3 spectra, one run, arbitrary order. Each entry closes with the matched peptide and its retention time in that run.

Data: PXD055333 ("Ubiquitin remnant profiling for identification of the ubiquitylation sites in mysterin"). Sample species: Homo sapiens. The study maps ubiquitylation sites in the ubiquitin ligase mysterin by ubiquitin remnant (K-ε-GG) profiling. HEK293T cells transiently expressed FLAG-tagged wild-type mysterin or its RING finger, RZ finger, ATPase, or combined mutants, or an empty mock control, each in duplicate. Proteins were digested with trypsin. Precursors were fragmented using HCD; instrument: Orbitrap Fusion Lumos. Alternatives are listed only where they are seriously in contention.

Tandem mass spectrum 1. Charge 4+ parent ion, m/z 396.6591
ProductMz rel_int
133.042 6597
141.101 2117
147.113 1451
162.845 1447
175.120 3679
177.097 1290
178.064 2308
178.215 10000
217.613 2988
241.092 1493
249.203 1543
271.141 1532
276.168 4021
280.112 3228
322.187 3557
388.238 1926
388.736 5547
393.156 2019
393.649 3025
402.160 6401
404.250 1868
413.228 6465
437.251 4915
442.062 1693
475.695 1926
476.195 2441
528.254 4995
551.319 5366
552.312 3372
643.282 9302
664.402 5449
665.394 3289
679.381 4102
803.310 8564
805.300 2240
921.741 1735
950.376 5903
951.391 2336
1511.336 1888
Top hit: C[Carbamidomethyl]K[GG]AC[Carbamidomethyl]FC[Carbamidomethyl]DDHTR
Estimated confidence: 99%
Interpreted peaks:
133.04 → a1
175.12 → y1
276.17 → y2
393.16 → y6-H2O(2+)
393.65 → y6-NH3(2+)
402.16 → y6(2+)
413.23 → y3
475.70 → y7(2+)
528.25 → y4
643.28 → y5
803.31 → y6
950.38 → y7
Recorded at 34.3 min

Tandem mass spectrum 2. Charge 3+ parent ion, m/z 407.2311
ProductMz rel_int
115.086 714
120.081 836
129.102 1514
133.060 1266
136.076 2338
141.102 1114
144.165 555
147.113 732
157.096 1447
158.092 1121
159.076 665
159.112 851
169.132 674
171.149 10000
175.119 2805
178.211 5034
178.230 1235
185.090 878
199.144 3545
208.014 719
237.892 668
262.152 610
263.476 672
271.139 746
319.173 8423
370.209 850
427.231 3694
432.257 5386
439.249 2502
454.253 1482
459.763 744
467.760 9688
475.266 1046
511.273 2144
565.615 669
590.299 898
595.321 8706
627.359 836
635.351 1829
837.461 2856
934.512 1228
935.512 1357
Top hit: VVSPK[GG]YLGSR
Estimated confidence: 99%
Interpreted peaks:
136.08 → imm Y
157.10 → int. SP-CO
158.09 → y1-NH3
171.15 → a2
175.12 → y1
185.09 → int. SP
199.14 → b2
262.15 → y2
319.17 → y3
427.23 → int. SPK[GG]
432.26 → y4
467.76 → y7(2+)
511.27 → y8(2+)
595.32 → y5
837.46 → y6
934.51 → y7
935.51 → y7 13C
Recorded at 44.0 min

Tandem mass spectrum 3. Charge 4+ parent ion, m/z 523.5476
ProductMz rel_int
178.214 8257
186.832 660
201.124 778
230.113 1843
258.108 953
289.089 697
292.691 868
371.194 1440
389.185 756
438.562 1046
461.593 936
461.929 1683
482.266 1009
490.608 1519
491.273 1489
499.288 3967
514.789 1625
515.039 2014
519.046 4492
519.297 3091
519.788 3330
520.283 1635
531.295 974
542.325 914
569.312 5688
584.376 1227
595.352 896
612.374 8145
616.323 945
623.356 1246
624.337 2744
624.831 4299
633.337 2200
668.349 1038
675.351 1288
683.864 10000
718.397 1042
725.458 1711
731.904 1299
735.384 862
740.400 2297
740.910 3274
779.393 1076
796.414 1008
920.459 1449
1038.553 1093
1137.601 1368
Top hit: KIQEILTQVK[GG]QHQQQK
Estimated confidence: 99%
Interpreted peaks:
230.11 → int. TQ
258.11 → int. QE
371.19 → int. IQE
482.27 → b4-NH3
499.29 → b4
519.05 → parent-H2O(4+)
519.30 → parent-NH3(4+)
531.30 → y4
569.31 → y8(2+)
584.38 → a5
595.35 → b5-NH3
612.37 → b5
624.83 → y9-NH3(2+)
633.34 → y9(2+)
668.35 → y5
675.35 → y10-NH3(2+)
683.86 → y10(2+)
725.46 → b6
731.90 → y11-NH3(2+)
740.40 → y11(2+)
779.39 → y6-NH3
796.41 → y6
1038.55 → y7
1137.60 → y8
Recorded at 49.1 min